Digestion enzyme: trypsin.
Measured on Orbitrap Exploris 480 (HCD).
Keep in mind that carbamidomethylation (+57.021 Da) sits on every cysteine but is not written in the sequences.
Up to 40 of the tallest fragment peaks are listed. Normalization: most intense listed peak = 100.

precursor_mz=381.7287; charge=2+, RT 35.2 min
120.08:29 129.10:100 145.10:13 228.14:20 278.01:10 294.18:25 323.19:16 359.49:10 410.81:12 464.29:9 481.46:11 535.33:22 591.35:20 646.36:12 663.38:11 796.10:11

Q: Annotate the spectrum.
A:
- imm(F), 120.08
- y(2), 294.18
- y(5), 535.33
- b(2), 228.14
- y(6)-NH3, 646.36
- y(6), 663.38
- y(4), 464.29

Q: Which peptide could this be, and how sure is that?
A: {"VQAGIKF": 0.98}

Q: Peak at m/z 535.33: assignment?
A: It is y(5) at m/z 535.33: the last 5 residues (AGIKF), charge 1+.

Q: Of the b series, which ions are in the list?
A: b2.

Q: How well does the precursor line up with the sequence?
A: The calculated value is m/z 381.7291, and the resulting error is -1.0 ppm.